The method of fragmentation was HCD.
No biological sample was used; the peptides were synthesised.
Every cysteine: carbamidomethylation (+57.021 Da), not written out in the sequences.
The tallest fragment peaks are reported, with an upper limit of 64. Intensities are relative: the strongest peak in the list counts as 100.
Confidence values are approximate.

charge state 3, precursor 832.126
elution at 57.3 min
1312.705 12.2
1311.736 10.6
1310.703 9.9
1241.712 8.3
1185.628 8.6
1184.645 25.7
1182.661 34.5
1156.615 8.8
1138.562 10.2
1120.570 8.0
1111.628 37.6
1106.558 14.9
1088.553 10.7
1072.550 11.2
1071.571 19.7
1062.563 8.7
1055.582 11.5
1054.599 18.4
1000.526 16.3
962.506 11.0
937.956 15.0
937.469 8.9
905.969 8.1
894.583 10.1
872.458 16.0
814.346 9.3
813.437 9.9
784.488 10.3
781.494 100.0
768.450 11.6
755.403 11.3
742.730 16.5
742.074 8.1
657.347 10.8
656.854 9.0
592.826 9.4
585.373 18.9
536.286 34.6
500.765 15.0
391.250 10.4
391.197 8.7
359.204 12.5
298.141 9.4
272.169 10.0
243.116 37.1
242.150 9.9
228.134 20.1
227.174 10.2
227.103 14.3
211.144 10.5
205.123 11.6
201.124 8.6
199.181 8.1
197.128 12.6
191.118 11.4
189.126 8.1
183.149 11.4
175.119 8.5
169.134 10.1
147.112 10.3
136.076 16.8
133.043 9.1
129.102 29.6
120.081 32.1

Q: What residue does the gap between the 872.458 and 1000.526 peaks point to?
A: A residue mass of 128.059, that of glutamine (Q), matches the observed gap of 128.068.

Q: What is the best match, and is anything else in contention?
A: PEAASRFLQALQAGCIPVLLSPR
Reliability: 0.99
Next best: -

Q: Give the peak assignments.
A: 120.081 is imm(F) | 133.043 is imm(C(cam)) | 169.134 is internal PV-28 | 175.119 is y(1) | 183.149 is internal IP-28 | 197.128 is internal PV | 199.181 is internal LL-28 | 201.124 is internal LS | 211.144 is internal IP | 227.103 is b(2) | 227.174 is internal LL | 228.134 is y(4)-17^2 | 242.150 is internal LQ | 272.169 is y(2) | 298.141 is b(3) | 359.204 is y(3) | 391.250 is y(7)^2 | 500.765 is b(9)^2 | 536.286 is b(10)^2 | 585.373 is y(5) | 592.826 is b(11)^2 | 656.854 is b(12)^2 | 781.494 is y(7) | 872.458 is b(8) | 894.583 is y(8) | 905.969 is b(17)^2 | 1000.526 is b(9) | 1054.599 is y(9) | 1071.571 is b(10) | 1111.628 is y(10) | 1182.661 is y(11) | 1184.645 is b(11) | 1312.705 is b(12)

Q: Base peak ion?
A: At m/z 781.494 the ion is y(7), which denotes the last 7 residues (PVLLSPR), charge 1+.

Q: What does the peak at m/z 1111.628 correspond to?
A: Peak at m/z 1111.628, assigned y(10): the last 10 residues (GCIPVLLSPR), charge 1+.

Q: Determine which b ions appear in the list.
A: b2, b3, b8, b9, b10, b11, b12 and b17.